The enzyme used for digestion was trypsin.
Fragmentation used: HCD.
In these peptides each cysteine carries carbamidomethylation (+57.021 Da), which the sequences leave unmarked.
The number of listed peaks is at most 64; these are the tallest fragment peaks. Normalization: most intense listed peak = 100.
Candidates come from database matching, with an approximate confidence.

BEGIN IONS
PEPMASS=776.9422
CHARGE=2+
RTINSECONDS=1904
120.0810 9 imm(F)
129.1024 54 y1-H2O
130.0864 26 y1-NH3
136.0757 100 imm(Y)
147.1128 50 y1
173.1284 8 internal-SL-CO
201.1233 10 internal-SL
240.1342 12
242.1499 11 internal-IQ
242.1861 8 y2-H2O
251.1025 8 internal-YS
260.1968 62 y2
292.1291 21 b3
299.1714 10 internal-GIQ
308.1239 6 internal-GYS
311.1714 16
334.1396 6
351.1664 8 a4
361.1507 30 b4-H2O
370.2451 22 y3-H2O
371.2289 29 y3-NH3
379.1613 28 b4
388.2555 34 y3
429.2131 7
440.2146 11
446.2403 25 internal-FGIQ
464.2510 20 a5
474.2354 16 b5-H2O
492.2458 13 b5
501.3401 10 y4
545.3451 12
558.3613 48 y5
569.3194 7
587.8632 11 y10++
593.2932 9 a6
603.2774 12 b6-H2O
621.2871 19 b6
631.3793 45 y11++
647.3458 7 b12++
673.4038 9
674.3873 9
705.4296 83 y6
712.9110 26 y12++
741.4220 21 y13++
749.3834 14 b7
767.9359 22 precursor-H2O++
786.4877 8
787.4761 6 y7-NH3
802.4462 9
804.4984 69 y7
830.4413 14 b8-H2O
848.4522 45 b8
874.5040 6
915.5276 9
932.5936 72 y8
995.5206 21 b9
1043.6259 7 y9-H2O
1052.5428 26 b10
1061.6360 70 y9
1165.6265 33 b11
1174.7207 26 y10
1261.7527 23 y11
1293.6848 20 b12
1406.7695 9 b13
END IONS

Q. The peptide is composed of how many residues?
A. 14 amino acid residues.

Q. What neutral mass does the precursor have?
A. That works out to 1551.870 Da: (m/z − 1.00728) × 2.

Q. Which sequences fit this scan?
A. AGYSLEKVFGIQLK 99%